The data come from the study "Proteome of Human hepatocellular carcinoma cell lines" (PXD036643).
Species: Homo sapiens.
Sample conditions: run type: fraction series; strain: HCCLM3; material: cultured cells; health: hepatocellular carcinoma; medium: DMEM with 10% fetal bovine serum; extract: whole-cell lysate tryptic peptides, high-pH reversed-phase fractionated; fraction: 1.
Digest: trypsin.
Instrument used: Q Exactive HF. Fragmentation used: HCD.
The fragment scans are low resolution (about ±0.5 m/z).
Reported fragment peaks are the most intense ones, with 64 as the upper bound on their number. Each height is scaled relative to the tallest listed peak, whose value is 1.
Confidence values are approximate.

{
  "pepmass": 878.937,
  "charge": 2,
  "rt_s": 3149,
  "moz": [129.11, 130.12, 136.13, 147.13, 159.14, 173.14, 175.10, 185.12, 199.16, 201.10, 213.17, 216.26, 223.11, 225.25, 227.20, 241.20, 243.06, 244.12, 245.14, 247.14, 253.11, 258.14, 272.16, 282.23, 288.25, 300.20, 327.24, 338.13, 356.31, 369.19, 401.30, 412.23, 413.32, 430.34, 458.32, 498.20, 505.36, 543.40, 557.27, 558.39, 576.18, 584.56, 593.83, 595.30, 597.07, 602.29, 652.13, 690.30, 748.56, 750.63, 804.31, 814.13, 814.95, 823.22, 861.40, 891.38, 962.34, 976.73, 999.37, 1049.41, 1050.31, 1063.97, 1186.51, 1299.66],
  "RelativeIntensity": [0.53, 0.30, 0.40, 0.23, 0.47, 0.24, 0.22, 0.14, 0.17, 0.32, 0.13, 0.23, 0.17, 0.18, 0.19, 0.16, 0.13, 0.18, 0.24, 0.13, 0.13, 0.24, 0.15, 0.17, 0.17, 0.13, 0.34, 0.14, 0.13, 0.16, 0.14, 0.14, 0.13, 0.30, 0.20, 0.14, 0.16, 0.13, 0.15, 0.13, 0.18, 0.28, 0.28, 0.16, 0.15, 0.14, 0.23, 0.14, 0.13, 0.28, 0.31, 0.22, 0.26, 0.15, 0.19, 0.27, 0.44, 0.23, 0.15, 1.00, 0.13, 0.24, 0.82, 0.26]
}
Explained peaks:
1049.41,y12+
1186.51,y13+
159.14,imm W
962.34,y11+
327.24,b4-H2O+
201.10,b2+
804.31,y9+
430.34,a5+
593.83,y13++
891.38,y10+
1299.66,y14+
173.14,a2+
175.10,y1+
458.32,b5+
288.25,b3+
690.30,y7+
543.40,a6+
1050.31,y12+ isotope
Top hit: SLSGLLHSASGGGASGGWR
Match confidence: 99%
Runners-up: n/a
Formula: C74H117N25O25
Theoretical neutral mass: 1755.8652 Da
Intensity explained: 41%
Backbone bonds with an ion: 10 of 18
From protein: Protein FAM89A (FAM89A, Q96GI7)
Taxon: Homo sapiens
Measured neutral mass: 1755.859 Da
Residues the ladder does not order: S1-L2, G4-L5, G13-W18